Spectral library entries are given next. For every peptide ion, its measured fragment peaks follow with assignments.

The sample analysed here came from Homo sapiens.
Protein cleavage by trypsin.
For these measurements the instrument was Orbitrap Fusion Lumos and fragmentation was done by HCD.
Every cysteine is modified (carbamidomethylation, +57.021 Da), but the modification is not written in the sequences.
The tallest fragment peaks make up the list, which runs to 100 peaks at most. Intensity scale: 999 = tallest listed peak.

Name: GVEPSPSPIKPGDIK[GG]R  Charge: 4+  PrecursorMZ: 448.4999
149.581 ... 75
152.433 ... 78
153.684 ... 91
157.097 ... 465 <b2>
173.129 ... 99
175.117 ... 154 <y1>
178.223 ... 654
181.096 ... 136
183.149 ... 90
185.092 ... 213
209.964 ... 113
234.075 ... 195
242.183 ... 133
343.016 ... 230
344.019 ... 261
361.027 ... 600
362.027 ... 773
380.124 ... 407
400.227 ... 225 <y6(2+)>
416.086 ... 114
432.085 ... 144
464.272 ... 219 <y7(2+)>
557.431 ... 103
567.268 ... 115 <b6>
569.342 ... 442 <y9(2+)>
613.359 ... 116
661.382 ... 131 <y11(2+)>
704.898 ... 169 <y12(2+)>
744.649 ... 130
799.441 ... 999 <y6>
927.546 ... 213 <y7>
1213.902 ... 111
Reliability: 99%

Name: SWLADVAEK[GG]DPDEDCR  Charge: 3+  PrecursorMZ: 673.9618
163.930 ... 149
165.172 ... 115
172.231 ... 136
178.223 ... 999
208.485 ... 173
244.126 ... 174
246.124 ... 360 <a2>
274.119 ... 860 <b2>
286.140 ... 165 <int ADV>
300.159 ... 174 <int LAD>
335.151 ... 351 <y2>
387.139 ... 158
387.200 ... 161 <b3>
791.303 ... 946 <y6>
817.355 ... 182 <y13(2+)>
875.449 ... 182
897.463 ... 304
906.325 ... 390 <y7>
960.524 ... 237
1058.085 ... 175
1148.470 ... 252 <y8>
1277.527 ... 198 <y9>
1348.535 ... 334 <y10>
1921.995 ... 180
Reliability: 99%